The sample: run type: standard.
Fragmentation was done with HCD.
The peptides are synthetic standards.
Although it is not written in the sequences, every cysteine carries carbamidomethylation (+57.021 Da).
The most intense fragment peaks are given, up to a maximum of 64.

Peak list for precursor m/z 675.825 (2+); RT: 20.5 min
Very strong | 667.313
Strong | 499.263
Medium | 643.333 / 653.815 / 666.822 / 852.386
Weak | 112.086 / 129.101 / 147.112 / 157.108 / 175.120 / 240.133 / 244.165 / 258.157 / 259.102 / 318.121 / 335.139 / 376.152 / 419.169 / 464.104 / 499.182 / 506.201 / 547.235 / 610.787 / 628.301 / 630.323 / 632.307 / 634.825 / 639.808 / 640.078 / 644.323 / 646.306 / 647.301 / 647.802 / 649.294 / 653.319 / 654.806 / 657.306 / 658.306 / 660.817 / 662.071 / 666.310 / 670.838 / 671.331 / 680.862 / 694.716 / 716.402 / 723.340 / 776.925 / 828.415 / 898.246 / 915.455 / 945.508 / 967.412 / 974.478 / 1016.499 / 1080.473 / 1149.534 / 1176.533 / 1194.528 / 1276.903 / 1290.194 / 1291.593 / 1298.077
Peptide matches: {"RNLDESISTCR": "near certain"}
Modified residues: only the fixed ones
Elemental formula: C52H91N19O21S
Explained intensity: 61%
Bond coverage: 8 of 10
Residues whose order the peaks leave open: N2-L3, S6-I7
Ions assigned: 112.086 immonium R-NH3 | 157.108 y1-H2O+ | 175.120 y1+ | 318.121 y2-NH3+ | 419.169 y3-NH3+ | 499.263 b4+ | 506.201 y4-NH3+ | 628.301 b5+ | 666.822 precursor-H2O++ | 667.313 precursor-NH3++ | 723.340 y6+ | 828.415 b7+ | 852.386 y7+ | 915.455 b8+ | 967.412 y8+ | 1016.499 b9+ | 1176.533 b10+ | 1194.528 y10+